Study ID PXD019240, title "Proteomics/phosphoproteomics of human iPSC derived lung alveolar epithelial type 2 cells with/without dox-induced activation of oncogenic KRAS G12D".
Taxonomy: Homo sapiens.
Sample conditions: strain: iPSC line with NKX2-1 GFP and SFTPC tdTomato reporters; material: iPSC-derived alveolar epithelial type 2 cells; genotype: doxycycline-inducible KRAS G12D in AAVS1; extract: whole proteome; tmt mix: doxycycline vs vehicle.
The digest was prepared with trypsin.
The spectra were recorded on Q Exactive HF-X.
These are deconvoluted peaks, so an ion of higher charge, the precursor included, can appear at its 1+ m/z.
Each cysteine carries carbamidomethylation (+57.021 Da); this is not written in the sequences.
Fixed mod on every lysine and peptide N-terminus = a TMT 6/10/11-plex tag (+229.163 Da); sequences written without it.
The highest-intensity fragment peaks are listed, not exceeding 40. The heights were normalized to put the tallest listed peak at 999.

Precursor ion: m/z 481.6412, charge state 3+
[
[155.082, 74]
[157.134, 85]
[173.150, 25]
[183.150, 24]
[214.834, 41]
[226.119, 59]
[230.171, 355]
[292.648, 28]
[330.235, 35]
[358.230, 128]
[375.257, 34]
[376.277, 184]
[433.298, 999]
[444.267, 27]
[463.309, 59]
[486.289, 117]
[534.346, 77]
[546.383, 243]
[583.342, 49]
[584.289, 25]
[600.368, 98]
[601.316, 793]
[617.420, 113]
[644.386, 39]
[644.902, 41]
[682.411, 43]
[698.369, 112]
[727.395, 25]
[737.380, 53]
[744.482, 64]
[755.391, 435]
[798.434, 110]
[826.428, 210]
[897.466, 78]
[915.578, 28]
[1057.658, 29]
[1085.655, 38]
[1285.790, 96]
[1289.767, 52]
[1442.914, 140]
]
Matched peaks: y1 (376.277) | y2 (463.309) | y3 (534.346) | y5 (744.482) | b2 (444.267) | b3 (600.368) | b3-NH3 (583.342) | b4-NH3 (682.411) | p (1442.914) | whole tag (230.171)
Putative peptide: VDRVPLASK
Match probability: 90%
Also possible: none in contention
Mods: only the fixed ones; Monoisotopic mass: 1441.9022 Da; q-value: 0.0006; From protein: Transcription initiation factor TFIID subunit 7 (TAF7, Q15545); Location: 58-66; Protein's organism: Homo sapiens; Precursor neutral mass: 1441.902 Da